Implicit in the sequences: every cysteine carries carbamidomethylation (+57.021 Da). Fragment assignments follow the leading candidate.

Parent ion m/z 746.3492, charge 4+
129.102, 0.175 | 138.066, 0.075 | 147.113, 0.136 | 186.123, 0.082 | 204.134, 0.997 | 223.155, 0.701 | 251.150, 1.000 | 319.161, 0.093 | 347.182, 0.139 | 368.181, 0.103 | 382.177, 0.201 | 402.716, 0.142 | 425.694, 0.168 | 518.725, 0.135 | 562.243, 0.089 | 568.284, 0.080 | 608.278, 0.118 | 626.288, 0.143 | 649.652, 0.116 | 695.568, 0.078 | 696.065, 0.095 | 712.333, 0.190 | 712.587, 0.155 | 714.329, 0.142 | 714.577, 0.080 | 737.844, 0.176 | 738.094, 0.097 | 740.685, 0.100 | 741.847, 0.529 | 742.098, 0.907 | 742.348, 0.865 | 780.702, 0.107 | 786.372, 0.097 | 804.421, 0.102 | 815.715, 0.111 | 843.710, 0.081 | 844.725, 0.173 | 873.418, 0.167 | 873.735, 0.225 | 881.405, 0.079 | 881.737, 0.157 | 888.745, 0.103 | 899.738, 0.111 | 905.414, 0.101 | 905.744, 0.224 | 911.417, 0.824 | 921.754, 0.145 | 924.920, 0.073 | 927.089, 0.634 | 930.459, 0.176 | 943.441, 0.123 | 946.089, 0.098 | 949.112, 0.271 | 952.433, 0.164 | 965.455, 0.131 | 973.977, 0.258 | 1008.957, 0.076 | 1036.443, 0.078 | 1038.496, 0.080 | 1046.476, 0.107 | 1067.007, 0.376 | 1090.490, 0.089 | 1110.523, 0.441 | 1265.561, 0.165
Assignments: {"b2": 251.150, "y2": 204.134, "precursor-NH3^4": 742.098, "precursor-NH3^4 M+1": 742.348, "y26^3": 911.417, "a2": 223.155, "b26^3": 927.089, "precursor-H2O^4": 741.847, "y21^2": 1110.523, "y20^2": 1067.007, "y27^3": 949.112, "y18^2": 973.977, "b7^2": 382.177, "y17^2": 930.459, "y1-H2O": 129.102, "b8^2": 425.694, "b6": 626.288, "y7^2": 402.716, "b3-H2O": 347.182, "y1": 147.113, "b10^2": 518.725, "y18-NH3^2": 965.455, "b6-H2O": 608.278, "y18^3": 649.652, "b25^3": 888.745, "y7": 804.421, "y21^3": 740.685, "b27^3": 946.089, "y22^3": 786.372, "y3": 319.161, "b11^2": 562.243, "y2-H2O": 186.123, "y10^2": 568.284, "y19^2": 1038.496, "b10": 1036.443}
Leading candidate: HLNSSSHSGESPVREGGETTETRVEDGK
Posterior probability: 0.99
Chemical formula: C119H192N40O50 | Mass error: -1.1 ppm | Intensity explained: 74% | Neutral mass: 2981.368 Da | Order not shown by the fragments: N3-S6, P12-E18, T19-E21, T22-E25

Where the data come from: The sample material stems from Trichoplusia ni. Experimental condition: strain: High Five cells; material: purified recombinant human UBR4/KCMF1/CALM1 complex with copurified insect proteins; extract: HisTrap affinity and size-exclusion purification. Proteolysis was carried out with trypsin. The mass spectrometer used was Orbitrap Exploris 480, with HCD as the fragmentation method.